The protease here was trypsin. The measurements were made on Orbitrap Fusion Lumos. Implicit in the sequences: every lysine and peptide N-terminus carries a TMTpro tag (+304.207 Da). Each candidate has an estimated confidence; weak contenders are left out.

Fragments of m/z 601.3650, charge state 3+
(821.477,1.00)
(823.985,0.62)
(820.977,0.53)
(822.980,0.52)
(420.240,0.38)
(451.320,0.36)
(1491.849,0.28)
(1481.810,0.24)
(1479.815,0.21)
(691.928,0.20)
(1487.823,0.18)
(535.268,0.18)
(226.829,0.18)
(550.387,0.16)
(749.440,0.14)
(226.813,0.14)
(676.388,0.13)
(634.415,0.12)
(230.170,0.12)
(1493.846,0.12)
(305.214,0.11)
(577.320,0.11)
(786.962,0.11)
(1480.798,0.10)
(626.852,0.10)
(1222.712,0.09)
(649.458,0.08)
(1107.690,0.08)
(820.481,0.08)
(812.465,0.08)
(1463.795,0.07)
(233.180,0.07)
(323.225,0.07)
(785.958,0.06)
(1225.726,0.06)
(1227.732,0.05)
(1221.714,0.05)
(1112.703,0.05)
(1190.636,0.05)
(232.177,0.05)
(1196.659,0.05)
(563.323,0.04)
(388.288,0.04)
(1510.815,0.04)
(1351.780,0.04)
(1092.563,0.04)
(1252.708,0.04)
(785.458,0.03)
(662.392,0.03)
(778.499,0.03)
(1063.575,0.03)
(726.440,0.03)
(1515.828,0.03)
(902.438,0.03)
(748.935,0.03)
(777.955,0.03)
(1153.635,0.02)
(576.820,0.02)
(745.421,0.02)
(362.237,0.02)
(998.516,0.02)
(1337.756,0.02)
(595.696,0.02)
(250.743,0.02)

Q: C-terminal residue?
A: The residue is lysine (K).

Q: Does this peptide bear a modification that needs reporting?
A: Reportable modification: yes; deamidation on N1.

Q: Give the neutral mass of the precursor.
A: In daltons, 1801.073, from (m/z − 1.00728) × 3.

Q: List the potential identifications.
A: N(deam)DKGEVVK
P(correct): 99%

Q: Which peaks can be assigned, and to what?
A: 451.320: y1 | 550.387: y2 | 649.458: y3 | 778.499: y4 | 634.415: y6++ | 691.928: y7++ | 420.240: b1 | 535.268: b2 | 1153.635: b5 | 577.320: b5++ | 1252.708: b6 | 626.852: b6++ | 1351.780: b7 | 676.388: b7++ | 595.696: p-NH3+++ | 305.214: whole tag

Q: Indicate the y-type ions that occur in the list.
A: y1, y2, y3, y4, y6 and y7.

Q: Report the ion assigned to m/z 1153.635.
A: The ion b5 gives the peak at m/z 1153.635; it corresponds to the first 5 residues (NDKGE), charge 1+.